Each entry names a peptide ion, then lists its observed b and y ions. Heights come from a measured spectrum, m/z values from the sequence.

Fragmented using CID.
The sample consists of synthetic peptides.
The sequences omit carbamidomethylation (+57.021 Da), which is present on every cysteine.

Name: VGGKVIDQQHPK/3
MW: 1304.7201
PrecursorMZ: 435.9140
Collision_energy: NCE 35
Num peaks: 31
147.113 1 y(1)
157.097 2 b(2)
171.610 1 b(4)(2+)
191.116 1 y(3)(2+)
221.145 1 b(5)(2+)
244.166 12 y(2)
255.145 1 y(4)(2+)
277.687 1 b(6)(2+)
319.174 9 y(5)(2+)
335.200 2 b(7)(2+)
342.214 3 b(4)
376.688 4 y(6)(2+)
381.224 3 y(3)
399.229 1 b(8)(2+)
441.282 1 b(5)
463.259 1 b(9)(2+)
482.764 2 y(8)(2+)
509.283 5 y(4)
531.788 17 b(10)(2+)
546.812 1 y(9)(2+)
554.366 3 b(6)
575.322 22 y(10)(2+)
580.315 1 b(11)(2+)
603.833 100 y(11)(2+)
637.342 6 y(5)
669.393 10 b(7)
752.369 2 y(6)
797.452 1 b(8)
865.453 1 y(7)
925.510 1 b(9)
964.521 2 y(8)

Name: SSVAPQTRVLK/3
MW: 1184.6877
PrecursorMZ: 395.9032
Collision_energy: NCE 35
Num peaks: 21
147.113 5 y(1)
175.071 10 b(2)
180.136 1 y(3)(2+)
258.187 1 y(4)(2+)
260.197 1 y(2)
274.140 2 b(3)
345.177 2 b(4)
359.265 1 y(3)
372.740 1 y(6)(2+)
414.222 1 b(8)(2+)
421.266 16 y(7)(2+)
442.230 1 b(5)
456.785 40 y(8)(2+)
463.756 1 b(9)(2+)
506.319 100 y(9)(2+)
515.366 1 y(4)
549.835 3 y(10)(2+)
616.414 1 y(5)
671.336 1 b(7)
841.525 1 y(7)
926.505 1 b(9)

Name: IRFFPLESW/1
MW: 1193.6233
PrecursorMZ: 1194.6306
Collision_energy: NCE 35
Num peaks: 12
417.261 4 b(3)
421.172 1 y(3)
534.256 1 y(4)
564.329 11 b(4)
631.309 27 y(5)
661.382 2 b(5)
774.466 12 b(6)
778.377 6 y(6)
903.509 100 b(7)
925.445 2 y(7)
990.541 21 b(8)
1081.547 3 y(8)

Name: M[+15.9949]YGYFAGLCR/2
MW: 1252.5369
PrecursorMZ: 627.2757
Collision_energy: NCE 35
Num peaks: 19
175.119 1 y(1)
311.106 36 b(2)
335.150 23 y(2)
368.127 22 b(3)
448.234 11 y(3)
472.226 2 y(8)(2+)
505.255 66 y(4)
531.191 34 b(4)
553.758 4 y(9)(2+)
576.292 72 y(5)
678.259 24 b(5)
723.361 94 y(6)
749.296 30 b(6)
806.318 4 b(7)
886.424 30 y(7)
919.402 13 b(8)
943.445 100 y(8)
1079.432 16 b(9)
1106.509 9 y(9)

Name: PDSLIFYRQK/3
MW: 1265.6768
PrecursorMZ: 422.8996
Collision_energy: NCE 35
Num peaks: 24
147.113 2 y(1)
213.087 9 b(2)
216.140 1 y(3)(2+)
275.171 1 y(2)
300.119 5 b(3)
371.206 19 y(5)(2+)
413.203 14 b(4)
427.748 4 y(6)(2+)
431.272 5 y(3)
484.290 3 y(7)(2+)
496.764 3 b(8)(2+)
526.287 12 b(5)
527.806 45 y(8)(2+)
560.793 3 b(9)(2+)
585.319 100 y(9)(2+)
594.336 19 y(4)
673.356 2 b(6)
741.404 17 y(5)
836.419 1 b(7)
854.488 3 y(6)
967.572 1 y(7)
992.520 1 b(8)
1054.604 1 y(8)
1120.579 1 b(9)

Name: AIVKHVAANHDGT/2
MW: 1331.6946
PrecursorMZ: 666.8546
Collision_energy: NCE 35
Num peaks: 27
284.197 7 b(3)
292.114 1 y(3)
392.683 1 y(8)(2+)
395.750 1 b(8)(2+)
412.292 4 b(4)
429.173 16 y(4)
461.212 5 y(9)(2+)
521.301 36 b(10)(2+)
525.260 23 y(10)(2+)
543.216 19 y(5)
549.351 4 b(5)
574.794 29 y(11)(2+)
578.815 100 b(11)(2+)
607.325 24 b(12)(2+)
614.253 19 y(6)
631.336 4 y(12)(2+)
648.419 39 b(6)
685.290 35 y(7)
719.456 21 b(7)
784.358 21 y(8)
790.493 19 b(8)
904.536 22 b(9)
921.417 62 y(9)
1041.595 2 b(10)
1049.512 8 y(10)
1148.581 4 y(11)
1156.622 1 b(11)

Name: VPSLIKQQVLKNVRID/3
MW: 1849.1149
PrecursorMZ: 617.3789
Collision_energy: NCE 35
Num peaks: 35
197.128 4 b(2)
247.129 1 y(2)
284.160 1 b(3)
372.722 4 y(6)(2+)
397.245 6 b(4)
403.230 4 y(3)
429.264 3 y(7)(2+)
447.774 2 b(8)(2+)
478.798 3 y(8)(2+)
497.308 2 b(9)(2+)
502.298 11 y(4)
510.329 7 b(5)
542.827 8 y(9)(2+)
553.850 5 b(10)(2+)
606.857 16 y(10)(2+)
617.898 1 b(11)(2+)
638.424 2 b(6)
670.904 27 y(11)(2+)
674.919 4 b(12)(2+)
724.453 1 b(13)(2+)
727.446 39 y(12)(2+)
744.436 14 y(6)
766.482 3 b(7)
783.988 26 y(13)(2+)
802.504 10 b(14)(2+)
827.504 100 y(14)(2+)
857.520 9 y(7)
876.031 29 y(15)(2+)
894.541 1 b(8)
956.589 1 y(8)
993.609 2 b(9)
1084.647 1 y(9)
1106.693 3 b(10)
1212.706 1 y(10)
1234.788 1 b(11)